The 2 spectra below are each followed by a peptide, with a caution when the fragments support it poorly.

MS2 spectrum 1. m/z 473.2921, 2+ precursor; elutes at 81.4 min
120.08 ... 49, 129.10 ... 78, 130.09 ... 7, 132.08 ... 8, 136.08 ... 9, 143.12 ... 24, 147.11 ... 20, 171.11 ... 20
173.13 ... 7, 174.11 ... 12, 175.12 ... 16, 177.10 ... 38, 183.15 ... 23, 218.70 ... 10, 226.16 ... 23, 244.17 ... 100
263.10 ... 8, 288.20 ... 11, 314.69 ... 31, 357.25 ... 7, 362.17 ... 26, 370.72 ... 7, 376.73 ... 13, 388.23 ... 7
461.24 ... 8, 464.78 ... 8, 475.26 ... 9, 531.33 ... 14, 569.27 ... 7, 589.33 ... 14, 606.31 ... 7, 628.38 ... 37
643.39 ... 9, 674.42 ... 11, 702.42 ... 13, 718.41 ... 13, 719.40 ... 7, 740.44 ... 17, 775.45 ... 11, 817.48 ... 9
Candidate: KVDFVIPK
Confidence in the match: 99%
Protein's organism: Homo sapiens; Specificity: one end was not made by the enzyme
Peak labels:
120.08 ... 49 = imm(F), 129.10 ... 78 = y1-H2O, 130.09 ... 7 = y1-NH3, 132.08 ... 8 = none, 136.08 ... 9 = none, 143.12 ... 24 = none, 147.11 ... 20 = y1, 171.11 ... 20 = none
173.13 ... 7 = none, 174.11 ... 12 = none, 175.12 ... 16 = none, 177.10 ... 38 = none, 183.15 ... 23 = none, 218.70 ... 10 = none, 226.16 ... 23 = y2-H2O, 244.17 ... 100 = y2
263.10 ... 8 = none, 288.20 ... 11 = none, 314.69 ... 31 = none, 357.25 ... 7 = y3, 362.17 ... 26 = VDF internal, 370.72 ... 7 = none, 376.73 ... 13 = none, 388.23 ... 7 = none
461.24 ... 8 = VDFV internal, 464.78 ... 8 = parent-NH3++, 475.26 ... 9 = DFVI internal, 531.33 ... 14 = none, 569.27 ... 7 = none, 589.33 ... 14 = b5, 606.31 ... 7 = none, 628.38 ... 37 = none
643.39 ... 9 = none, 674.42 ... 11 = a6, 702.42 ... 13 = b6, 718.41 ... 13 = y6, 719.40 ... 7 = none, 740.44 ... 17 = none, 775.45 ... 11 = none, 817.48 ... 9 = y7

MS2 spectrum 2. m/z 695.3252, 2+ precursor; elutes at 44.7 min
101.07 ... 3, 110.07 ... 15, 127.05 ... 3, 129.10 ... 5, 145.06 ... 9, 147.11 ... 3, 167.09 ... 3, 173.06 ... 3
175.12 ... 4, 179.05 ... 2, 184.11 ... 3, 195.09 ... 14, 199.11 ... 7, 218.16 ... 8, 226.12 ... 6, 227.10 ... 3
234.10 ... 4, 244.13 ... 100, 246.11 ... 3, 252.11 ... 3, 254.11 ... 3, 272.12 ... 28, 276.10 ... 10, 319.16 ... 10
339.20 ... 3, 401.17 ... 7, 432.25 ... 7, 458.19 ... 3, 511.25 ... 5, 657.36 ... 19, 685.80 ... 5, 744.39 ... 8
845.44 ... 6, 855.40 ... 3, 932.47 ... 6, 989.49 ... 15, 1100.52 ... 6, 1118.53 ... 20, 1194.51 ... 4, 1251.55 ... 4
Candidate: D[Carbamidomethyl]VEGSTSPQIGDK
Confidence in the match: 45%
Runners-up: [Carbamidomethyl]-DVEGSTSPQIGDK (40%)
Protein's organism: Homo sapiens
Peak labels under the best match:
101.07 ... 3 = imm(Q), 110.07 ... 15 = none, 127.05 ... 3 = none, 129.10 ... 5 = y1-H2O, 145.06 ... 9 = a1, 147.11 ... 3 = y1, 167.09 ... 3 = none, 173.06 ... 3 = GD internal
175.12 ... 4 = none, 179.05 ... 2 = none, 184.11 ... 3 = none, 195.09 ... 14 = none, 199.11 ... 7 = none, 218.16 ... 8 = none, 226.12 ... 6 = PQ internal, 227.10 ... 3 = none
234.10 ... 4 = none, 244.13 ... 100 = a2, 246.11 ... 3 = GST internal, 252.11 ... 3 = none, 254.11 ... 3 = b2-H2O, 272.12 ... 28 = b2, 276.10 ... 10 = none, 319.16 ... 10 = y3
339.20 ... 3 = PQI internal, 401.17 ... 7 = b3, 432.25 ... 7 = y4, 458.19 ... 3 = b4, 511.25 ... 5 = PQIGD internal, 657.36 ... 19 = y6, 685.80 ... 5 = none, 744.39 ... 8 = y7
845.44 ... 6 = y8, 855.40 ... 3 = none, 932.47 ... 6 = y9, 989.49 ... 15 = y10, 1100.52 ... 6 = y11-H2O, 1118.53 ... 20 = y11, 1194.51 ... 4 = none, 1251.55 ... 4 = none

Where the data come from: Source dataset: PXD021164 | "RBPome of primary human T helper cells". The biological source of the sample is Homo sapiens. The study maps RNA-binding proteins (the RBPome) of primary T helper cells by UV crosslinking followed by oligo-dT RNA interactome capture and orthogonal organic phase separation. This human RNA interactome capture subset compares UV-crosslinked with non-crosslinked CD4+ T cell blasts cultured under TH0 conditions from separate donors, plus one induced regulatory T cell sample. Recorded for this sample: material: CD4+ T helper cells (TH0 culture); treatment: UV crosslinking; extract: oligo-dT RNA interactome capture eluate, RNase treated. Proteins were cut into peptides with trypsin. Instrument and fragmentation method: Q Exactive HF, HCD.